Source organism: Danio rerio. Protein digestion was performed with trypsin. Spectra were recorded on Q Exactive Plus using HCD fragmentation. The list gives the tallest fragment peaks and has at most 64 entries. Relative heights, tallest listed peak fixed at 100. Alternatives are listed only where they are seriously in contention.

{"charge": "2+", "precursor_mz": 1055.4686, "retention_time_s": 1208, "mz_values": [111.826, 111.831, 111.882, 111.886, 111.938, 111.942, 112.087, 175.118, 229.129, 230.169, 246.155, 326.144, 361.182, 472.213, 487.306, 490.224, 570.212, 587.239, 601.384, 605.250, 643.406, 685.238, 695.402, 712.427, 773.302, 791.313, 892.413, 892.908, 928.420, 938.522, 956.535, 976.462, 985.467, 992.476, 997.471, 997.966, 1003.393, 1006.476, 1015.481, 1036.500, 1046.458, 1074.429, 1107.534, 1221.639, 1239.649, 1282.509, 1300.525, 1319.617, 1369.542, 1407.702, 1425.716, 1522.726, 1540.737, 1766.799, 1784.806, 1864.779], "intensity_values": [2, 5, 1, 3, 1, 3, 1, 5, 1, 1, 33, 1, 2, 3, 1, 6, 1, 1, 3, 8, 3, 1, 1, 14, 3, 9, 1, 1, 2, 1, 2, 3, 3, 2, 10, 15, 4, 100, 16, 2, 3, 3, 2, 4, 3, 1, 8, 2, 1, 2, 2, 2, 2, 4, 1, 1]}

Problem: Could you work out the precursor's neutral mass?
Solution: Taking the proton mass 1.00728 off the m/z and then multiplying by 2 gives 2108.923 Da.

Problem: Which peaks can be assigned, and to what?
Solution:
112.087 immonium R-NH3
175.118 y1
229.129 y2-NH3
230.169 cleaved tag
246.155 y2
361.182 y3
472.213 y4-H2O
487.306 b3
490.224 y4
587.239 y5-H2O
605.250 y5
643.406 b4
712.427 b5-H3PO4
773.302 y7-H2O
791.313 y7
938.522 b7-H3PO4
1003.393 y9
1006.476 parent-H3PO4 2+
1036.500 b7
1046.458 parent-H2O 2+
1074.429 y10
1107.534 b8
1221.639 b10-H3PO4
1282.509 y12-H2O
1300.525 y12
1319.617 b10
1369.542 y13-H3PO4
1407.702 b12-H3PO4
1522.726 b13-H3PO4
1766.799 b15-H3PO4
1864.779 b15

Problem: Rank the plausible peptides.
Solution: [TMT6plex]-GSLRS[Phospho]PEAPDADDEDAR [almost certain, 99%]

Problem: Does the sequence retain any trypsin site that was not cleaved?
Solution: 1 missed, following R4.

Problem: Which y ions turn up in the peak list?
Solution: y1, y2, y3, y4, y5, y7, y9, y10 and y12.

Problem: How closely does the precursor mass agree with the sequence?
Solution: Calculated m/z 1055.4680 implies an error of +0.6 ppm.

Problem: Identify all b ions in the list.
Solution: b3, b4, b7, b8, b10 and b15.